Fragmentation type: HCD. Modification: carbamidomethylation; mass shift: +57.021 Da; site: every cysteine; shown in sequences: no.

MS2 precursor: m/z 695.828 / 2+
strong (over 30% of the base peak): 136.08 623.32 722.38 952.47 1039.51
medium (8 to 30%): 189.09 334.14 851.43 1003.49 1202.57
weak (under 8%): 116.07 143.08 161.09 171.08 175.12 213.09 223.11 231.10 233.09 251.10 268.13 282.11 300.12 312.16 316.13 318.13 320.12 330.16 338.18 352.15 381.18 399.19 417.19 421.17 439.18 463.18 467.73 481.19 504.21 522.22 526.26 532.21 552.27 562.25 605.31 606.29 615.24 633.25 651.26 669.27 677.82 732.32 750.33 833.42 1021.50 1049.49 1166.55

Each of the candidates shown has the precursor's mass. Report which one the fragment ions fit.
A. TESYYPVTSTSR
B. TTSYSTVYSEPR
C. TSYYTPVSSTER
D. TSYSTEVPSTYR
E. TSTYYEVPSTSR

D, i.e. TSYSTEVPSTYR.

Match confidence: firm, 99%
Fragment annotation:
136.08,imm Y
161.09,a2
171.08,b2-H2O
175.12,y1
189.09,b2
213.09,int. TE-H2O
223.11,int. SY-CO
231.10,int. TE
233.09,int. SY-H2O
251.10,int. SY
300.12,int. STE-H2O
312.16,int. TEV-H2O
318.13,int. STE
330.16,int. TEV
334.14,b3-H2O
338.18,y2
352.15,b3
421.17,b4-H2O
439.18,b4
467.73,y8-H2O²⁺
481.19,int. YSTE
522.22,b5-H2O
526.26,y4
605.31,y5-H2O
606.29,y5-NH3
623.32,y5
651.26,b6-H2O
669.27,b6
722.38,y6
750.33,b7-H2O
833.42,y7-H2O
851.43,y7
952.47,y8
1021.50,y9-H2O
1039.51,y9
1202.57,y10